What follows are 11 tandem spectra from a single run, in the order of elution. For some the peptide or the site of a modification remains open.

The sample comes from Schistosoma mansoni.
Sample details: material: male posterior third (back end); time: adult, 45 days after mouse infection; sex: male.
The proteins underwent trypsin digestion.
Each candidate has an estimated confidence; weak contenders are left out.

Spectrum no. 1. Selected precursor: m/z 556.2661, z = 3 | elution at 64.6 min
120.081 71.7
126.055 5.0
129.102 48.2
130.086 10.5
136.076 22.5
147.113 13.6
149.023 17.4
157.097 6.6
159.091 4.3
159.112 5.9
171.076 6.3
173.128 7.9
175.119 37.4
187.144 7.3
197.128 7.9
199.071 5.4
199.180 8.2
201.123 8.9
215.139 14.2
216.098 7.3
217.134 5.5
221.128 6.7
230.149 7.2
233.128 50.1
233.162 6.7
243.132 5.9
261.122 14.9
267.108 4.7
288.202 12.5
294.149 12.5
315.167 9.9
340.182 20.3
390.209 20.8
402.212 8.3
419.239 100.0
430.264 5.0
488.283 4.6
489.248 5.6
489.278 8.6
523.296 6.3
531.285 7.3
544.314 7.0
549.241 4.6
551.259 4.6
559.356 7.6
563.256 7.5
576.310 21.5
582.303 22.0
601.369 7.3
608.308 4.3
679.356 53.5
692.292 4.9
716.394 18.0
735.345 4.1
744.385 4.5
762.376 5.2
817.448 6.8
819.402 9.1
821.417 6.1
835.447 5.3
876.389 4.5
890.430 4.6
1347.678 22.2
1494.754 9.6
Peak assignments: y1 +R at 175.119, y3 +SQ at 390.209, y4 +V at 489.278, y5 +S at 576.310, y7 +GE at 762.376, y8 +G at 819.402, y9 +A at 890.430, y13 at 1347.678, y14 +F at 1494.754, VSQ internal at 315.167, immonium F at 120.081
Top candidate: DGFGRPFAGGESVSQR, 0.99
Protein: Ceramidase (A0A3Q0KUG7)

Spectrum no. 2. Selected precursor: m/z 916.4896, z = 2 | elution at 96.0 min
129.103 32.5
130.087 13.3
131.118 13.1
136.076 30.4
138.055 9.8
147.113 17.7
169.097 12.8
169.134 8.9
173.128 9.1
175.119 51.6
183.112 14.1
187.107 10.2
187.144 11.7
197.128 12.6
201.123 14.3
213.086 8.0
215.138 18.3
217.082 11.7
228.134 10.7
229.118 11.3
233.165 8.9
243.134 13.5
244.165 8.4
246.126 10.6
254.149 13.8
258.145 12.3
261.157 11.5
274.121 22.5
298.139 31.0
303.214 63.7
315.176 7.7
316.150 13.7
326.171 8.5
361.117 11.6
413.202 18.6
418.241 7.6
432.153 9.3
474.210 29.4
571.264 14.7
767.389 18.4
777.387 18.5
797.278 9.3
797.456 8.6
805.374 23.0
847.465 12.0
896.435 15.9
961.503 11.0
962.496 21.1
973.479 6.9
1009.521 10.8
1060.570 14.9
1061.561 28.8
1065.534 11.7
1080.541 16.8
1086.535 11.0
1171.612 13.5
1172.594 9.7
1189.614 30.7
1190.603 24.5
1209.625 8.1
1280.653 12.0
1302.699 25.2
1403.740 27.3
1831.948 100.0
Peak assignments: y1 +R at 175.119, y2 +K at 303.214, y3 +D at 418.241, y7 at 847.465, y8 +N(deam) at 962.496, y9 +V at 1061.561, y10 +Q at 1189.614, y11 +I at 1302.699, y12 +T at 1403.740, b2 +VS at 187.107, b3 +E at 316.150, y10-H2O at 1171.612, y10-NH3 at 1172.594, b2-H2O at 169.097, b3-H2O at 298.139
Top candidate: VSELTIQVN(deam)TLTNDKR, 0.75; VSELTIQ(deam)VNTLTNDKR, 0.15
The fragments leave the site open.

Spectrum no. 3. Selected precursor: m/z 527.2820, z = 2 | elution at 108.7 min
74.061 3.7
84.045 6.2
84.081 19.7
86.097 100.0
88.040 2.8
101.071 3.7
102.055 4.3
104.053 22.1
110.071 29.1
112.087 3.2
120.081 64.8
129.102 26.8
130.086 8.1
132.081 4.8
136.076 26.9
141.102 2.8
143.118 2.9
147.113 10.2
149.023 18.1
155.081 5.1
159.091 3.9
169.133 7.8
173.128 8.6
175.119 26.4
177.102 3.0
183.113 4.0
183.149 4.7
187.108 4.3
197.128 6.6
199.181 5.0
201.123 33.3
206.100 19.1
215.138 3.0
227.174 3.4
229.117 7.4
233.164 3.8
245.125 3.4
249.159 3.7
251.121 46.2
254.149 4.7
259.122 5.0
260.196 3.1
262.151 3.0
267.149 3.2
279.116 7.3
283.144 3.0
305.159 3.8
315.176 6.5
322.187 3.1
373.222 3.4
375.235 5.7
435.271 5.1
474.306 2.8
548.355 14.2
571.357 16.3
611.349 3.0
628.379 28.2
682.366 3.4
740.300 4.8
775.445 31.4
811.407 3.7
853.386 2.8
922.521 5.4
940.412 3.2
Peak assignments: y1 +R at 175.119, y2 +S at 262.151, y3 +I at 375.235, y4 +V at 474.306, y5 +P at 571.357, y6 +G at 628.379, y7 +F at 775.445, y8 +F at 922.521, b2 +MF at 279.116, y2-NH3 at 245.125, y6-NH3 at 611.349, a2 at 251.121, GP internal at 155.081, PV-CO internal at 169.133, IS-CO internal at 173.128, IS-H2O internal at 183.113, PV internal at 197.128, IS internal at 201.123, GPV internal at 254.149, immonium L/I at 86.097, immonium M at 104.053, immonium R-NH3 at 112.087, immonium F at 120.081
Top candidate: MFFGPVISR, 0.99
Protein: EF-hand domain-containing protein (A0A5K4FCA5)

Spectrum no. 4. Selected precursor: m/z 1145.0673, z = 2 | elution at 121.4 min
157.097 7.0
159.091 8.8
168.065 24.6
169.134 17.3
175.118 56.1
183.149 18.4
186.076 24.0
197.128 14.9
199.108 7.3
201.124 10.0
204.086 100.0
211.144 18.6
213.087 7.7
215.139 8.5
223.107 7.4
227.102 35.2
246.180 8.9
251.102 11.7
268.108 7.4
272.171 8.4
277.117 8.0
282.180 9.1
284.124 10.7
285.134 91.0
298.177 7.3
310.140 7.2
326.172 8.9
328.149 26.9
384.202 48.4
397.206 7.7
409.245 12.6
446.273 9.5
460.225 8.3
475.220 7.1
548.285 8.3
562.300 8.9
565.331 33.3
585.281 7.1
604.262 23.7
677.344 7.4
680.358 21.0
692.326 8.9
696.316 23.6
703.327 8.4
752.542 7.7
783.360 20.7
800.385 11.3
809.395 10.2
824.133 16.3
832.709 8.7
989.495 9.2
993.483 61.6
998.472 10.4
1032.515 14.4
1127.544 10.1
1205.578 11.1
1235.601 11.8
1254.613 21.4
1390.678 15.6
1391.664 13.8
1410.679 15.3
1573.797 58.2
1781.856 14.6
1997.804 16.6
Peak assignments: y2 +VK at 246.180, y3 +Y at 409.245, y5 +GV at 565.331, y6 +N(deam) at 680.358, y7 +E at 809.395, b2 +VP at 197.128, b3 +E at 326.172, b6 +TFE at 703.327, a2 at 169.134, a3 at 298.177
Top candidate: VPETFETALNSYKEN(deam)GVYVK, 0.90
Protein: Lupus la ribonucleoprotein, putative (C4QIH2)

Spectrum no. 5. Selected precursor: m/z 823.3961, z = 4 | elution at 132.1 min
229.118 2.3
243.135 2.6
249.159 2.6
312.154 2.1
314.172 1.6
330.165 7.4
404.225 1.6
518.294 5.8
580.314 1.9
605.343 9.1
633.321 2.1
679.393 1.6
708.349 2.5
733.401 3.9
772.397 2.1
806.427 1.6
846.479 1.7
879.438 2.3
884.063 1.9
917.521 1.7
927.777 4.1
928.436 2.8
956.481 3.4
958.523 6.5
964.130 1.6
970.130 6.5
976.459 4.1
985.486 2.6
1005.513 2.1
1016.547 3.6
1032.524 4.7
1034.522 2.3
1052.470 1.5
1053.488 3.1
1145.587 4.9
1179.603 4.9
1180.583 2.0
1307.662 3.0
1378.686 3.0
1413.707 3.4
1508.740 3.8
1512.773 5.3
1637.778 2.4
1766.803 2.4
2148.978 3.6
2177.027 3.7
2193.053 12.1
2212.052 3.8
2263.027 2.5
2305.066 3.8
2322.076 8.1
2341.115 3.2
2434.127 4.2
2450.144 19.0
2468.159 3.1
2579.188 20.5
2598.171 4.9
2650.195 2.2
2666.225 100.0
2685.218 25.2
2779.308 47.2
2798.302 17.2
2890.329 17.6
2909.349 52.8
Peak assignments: none
Top candidate: none found

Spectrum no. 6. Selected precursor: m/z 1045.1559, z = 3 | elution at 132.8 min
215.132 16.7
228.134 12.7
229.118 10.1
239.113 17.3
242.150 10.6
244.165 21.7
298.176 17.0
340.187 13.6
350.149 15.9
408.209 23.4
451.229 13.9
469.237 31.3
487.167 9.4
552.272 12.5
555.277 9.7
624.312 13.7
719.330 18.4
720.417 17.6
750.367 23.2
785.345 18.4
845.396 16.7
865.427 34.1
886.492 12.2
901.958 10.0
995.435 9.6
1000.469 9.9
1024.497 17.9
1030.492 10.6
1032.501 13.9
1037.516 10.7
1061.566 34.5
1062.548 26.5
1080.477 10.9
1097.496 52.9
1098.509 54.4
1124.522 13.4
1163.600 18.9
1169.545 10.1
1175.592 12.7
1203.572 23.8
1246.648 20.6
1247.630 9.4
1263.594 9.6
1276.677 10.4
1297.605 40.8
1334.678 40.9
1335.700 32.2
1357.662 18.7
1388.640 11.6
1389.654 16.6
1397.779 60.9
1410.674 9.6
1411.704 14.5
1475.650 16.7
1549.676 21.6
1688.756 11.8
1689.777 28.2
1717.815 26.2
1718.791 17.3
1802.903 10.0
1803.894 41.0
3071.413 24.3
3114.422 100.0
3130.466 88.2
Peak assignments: y2 +PK at 244.165, y9 at 886.492, y11 +NY at 1163.600, y12 +I at 1276.677, b2 +HT at 239.113
Top candidate: HTM(ox)LSNSEITSC(cam)IN(deam)DHINYGLSLANSPK, 0.30; HTM(ox)LSN(deam)SEITSC(cam)INDHINYGLSLANSPK, 0.20; HTM(ox)LSNSEITSC(cam)INDHINYGLSLANSPK picked at isotope +1, 0.10; anything else, 0.40
The 1 Da shift has two readings: isotope or deamidation.

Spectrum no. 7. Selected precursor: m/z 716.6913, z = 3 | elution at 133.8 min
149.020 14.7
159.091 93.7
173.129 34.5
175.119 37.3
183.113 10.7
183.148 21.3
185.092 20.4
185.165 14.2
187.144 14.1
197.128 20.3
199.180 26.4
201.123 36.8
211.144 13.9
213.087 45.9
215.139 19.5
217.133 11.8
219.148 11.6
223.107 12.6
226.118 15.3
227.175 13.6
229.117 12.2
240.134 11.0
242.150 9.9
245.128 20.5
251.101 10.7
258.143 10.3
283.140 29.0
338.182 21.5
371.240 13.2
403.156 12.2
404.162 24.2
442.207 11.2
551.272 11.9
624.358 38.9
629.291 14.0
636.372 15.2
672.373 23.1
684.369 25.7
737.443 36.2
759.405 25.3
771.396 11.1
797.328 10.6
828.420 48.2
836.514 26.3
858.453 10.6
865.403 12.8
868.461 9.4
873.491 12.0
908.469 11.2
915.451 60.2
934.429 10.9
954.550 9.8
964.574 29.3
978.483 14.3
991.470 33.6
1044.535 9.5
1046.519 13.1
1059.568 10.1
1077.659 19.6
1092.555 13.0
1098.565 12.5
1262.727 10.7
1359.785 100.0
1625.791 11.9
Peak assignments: y7 at 865.403, y8 +I at 978.483, b2 +PF at 245.128, b6-H2O at 629.291, a2 at 217.133
Top candidate: PFVSDTIQGPQIDNVQFDK, 0.55; anything else, 0.45

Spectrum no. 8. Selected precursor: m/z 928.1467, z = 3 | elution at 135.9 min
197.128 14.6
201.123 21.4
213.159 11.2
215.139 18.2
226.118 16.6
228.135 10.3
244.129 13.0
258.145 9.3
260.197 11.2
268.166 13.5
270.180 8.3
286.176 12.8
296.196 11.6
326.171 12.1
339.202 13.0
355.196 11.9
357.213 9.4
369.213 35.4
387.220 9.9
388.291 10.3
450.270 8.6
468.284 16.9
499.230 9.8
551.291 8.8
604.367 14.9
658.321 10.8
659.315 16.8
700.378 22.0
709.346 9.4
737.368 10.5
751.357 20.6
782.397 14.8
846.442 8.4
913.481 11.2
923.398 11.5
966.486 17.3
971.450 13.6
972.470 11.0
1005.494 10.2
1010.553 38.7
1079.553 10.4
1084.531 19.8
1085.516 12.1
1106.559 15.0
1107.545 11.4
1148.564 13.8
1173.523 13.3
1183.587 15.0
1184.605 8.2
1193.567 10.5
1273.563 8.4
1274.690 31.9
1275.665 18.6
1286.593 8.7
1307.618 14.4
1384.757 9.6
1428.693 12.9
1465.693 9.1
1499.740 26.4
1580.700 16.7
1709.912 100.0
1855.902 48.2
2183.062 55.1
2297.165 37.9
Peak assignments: y2 +LK at 260.197, y3 +K at 388.291, y5 +TD at 604.367, y9 at 1010.553, y12 +FAR at 1384.757, y15 +PID at 1709.912, y20 at 2183.062, y21++ +L at 1148.564, b3 +TAL at 286.176, b4 +T at 387.220, b3-H2O at 268.166, b4-H2O at 369.213, b5-H2O at 468.284, LGG internal at 228.135, VLG internal at 270.180, DPI internal at 326.171, DKL internal at 357.213, PIDFAR internal at 700.378
Top candidate: TALTVLGGEDDPIDFARPPPDTDKLK picked at isotope +1, 0.85; anything else, 0.15

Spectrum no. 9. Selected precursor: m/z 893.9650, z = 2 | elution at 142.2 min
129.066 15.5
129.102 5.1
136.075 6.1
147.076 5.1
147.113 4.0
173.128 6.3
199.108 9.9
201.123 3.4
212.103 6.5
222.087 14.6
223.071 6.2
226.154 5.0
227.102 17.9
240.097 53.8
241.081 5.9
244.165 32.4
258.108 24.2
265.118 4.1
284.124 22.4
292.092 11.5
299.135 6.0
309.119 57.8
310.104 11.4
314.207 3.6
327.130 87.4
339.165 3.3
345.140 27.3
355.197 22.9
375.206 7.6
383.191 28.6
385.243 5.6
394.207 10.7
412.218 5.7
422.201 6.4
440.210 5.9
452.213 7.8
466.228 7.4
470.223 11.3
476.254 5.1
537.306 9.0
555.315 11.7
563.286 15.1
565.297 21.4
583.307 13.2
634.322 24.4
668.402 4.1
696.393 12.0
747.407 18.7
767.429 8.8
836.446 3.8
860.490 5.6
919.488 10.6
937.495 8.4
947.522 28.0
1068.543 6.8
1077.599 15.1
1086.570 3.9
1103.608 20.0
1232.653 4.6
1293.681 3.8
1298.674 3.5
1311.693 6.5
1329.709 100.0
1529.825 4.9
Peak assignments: y1 +K at 147.113, y2 +P at 244.165, y3 +M at 375.206, y4 +T at 476.254, y5 +S at 563.286, y6 +A at 634.322, y7 +I at 747.407, y8 +I at 860.490, y9 +S at 947.522, y11 +GV at 1103.608, y12 +E at 1232.653, y13 +P at 1329.709, y15 +SL at 1529.825, b2 +EQ at 258.108, b3 +S at 345.140, y1-H2O at 129.102, y2-H2O at 226.154, b2-H2O at 240.097, b2-NH3 at 241.081, b3-H2O at 327.130, b4-H2O at 440.210, SL-CO internal at 173.128, PE-CO internal at 199.108, SL internal at 201.123, PE internal at 227.102, PEG internal at 284.124, SII internal at 314.207, PEGV internal at 383.191, SIIA internal at 385.243, PEGVS internal at 470.223, PEGVSI internal at 583.307
Top candidate: EQSLPEGVSIIASTMPK, 0.99
Protein: Antigen Sm21.7 (SM21.7, P32070)

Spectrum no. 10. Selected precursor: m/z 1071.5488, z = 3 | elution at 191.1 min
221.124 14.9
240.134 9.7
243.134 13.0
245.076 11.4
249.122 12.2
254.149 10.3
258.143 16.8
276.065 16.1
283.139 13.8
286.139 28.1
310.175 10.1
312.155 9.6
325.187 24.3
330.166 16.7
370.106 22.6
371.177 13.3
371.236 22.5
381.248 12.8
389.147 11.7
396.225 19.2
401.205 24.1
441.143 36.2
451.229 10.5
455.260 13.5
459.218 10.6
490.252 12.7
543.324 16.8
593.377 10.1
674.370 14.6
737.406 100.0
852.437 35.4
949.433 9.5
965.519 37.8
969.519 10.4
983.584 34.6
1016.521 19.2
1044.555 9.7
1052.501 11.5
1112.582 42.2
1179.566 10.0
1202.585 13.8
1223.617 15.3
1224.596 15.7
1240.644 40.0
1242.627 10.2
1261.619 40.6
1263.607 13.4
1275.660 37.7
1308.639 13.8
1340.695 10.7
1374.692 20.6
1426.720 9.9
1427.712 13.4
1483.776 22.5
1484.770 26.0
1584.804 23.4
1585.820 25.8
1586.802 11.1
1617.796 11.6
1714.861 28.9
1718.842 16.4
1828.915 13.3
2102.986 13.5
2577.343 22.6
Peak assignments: y3 +PVR at 371.236, y5 +AT at 543.324, y7 +GH at 737.406, y8 +D at 852.437, y9 +L at 965.519, y10 +F at 1112.582, y11 +Q at 1240.644, y13 +SV at 1426.720, y14 +G at 1483.776, y15 +T at 1584.804, y4-NH3 at 455.260, y11-NH3 at 1223.617, b5-H2O at 396.225, IN(deam)G internal at 286.139, TIN(deam)-H2O internal at 312.155, TIN(deam) internal at 330.166, IC(cam)D internal at 389.147, LETG internal at 401.205, y13 M+1 at 1427.712, y14 M+1 at 1484.770, y15 M+1 at 1585.820
Top candidate: LAAGTIN(deam)GLVSIC(cam)DLETGSVQFLDGHATPVR, 0.45; LAAGTINGLVSIC(cam)DLETGSVQFLDGHATPVR picked at isotope +1, 0.15; LAAGTINGLVSIC(cam)DLETGSVQ(deam)FLDGHATPVR, 0.05; anything else, 0.35

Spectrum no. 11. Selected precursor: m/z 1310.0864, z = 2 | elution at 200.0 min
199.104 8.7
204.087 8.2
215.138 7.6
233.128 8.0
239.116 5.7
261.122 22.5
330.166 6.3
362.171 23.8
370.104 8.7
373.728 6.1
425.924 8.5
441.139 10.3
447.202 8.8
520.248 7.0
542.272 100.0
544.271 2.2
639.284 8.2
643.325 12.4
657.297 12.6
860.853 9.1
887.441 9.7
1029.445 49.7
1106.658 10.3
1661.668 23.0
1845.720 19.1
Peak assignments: y4 at 542.272, y5 +N(deam) at 657.297, y8 +WGE at 1029.445, y15 at 1845.720, b2 +TP at 199.104, b3 +Y at 362.171, b5-H2O at 643.325, PY-CO internal at 233.128, PY internal at 261.122, PYW internal at 447.202
Top candidate: TPYWLIANSWNEDWGEN(deam)GYFR, 0.90